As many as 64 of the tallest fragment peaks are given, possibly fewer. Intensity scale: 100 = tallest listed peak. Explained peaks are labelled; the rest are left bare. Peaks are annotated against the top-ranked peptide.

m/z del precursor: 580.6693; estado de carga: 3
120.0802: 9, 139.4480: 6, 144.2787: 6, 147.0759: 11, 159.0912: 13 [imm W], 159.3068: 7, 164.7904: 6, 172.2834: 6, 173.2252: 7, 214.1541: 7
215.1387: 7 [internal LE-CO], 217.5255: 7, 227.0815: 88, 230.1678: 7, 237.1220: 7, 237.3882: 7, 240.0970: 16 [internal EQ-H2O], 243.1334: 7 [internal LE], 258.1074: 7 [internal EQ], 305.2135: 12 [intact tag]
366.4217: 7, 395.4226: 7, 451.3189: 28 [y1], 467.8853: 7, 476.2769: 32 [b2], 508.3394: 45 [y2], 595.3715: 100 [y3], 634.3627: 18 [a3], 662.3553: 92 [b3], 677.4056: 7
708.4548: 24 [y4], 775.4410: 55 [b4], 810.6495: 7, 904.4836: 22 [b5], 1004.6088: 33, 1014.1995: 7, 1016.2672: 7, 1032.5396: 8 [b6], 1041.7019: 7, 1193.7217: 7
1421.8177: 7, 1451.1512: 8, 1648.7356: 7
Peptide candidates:
1. [TMTpro]-NGWLEQISGK[TMTpro]: 99%
Mass error: -0.1 ppm
Backbone bonds with an ion: 8 of 9
Residues the ladder does not order: N1-G2

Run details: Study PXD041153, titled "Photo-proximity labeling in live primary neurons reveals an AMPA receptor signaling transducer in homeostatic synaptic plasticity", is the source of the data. The sample was obtained from Rattus norvegicus. Antibody-directed photo-proximity biotinylation in live neurons, streptavidin enrichment, digestion, TMT labelling and fractionation; nanoLC C18 120 min gradient on Orbitrap Exploris 480 with FAIMS (-50/-57/-64 V), positive DDA, HCD. Conditions of this sample: material: primary neurons. Digestion of the proteins employed trypsin. Measured on Orbitrap Exploris 480. Fragment m/z values are singly charged equivalents where a charge could be assigned, and as recorded otherwise.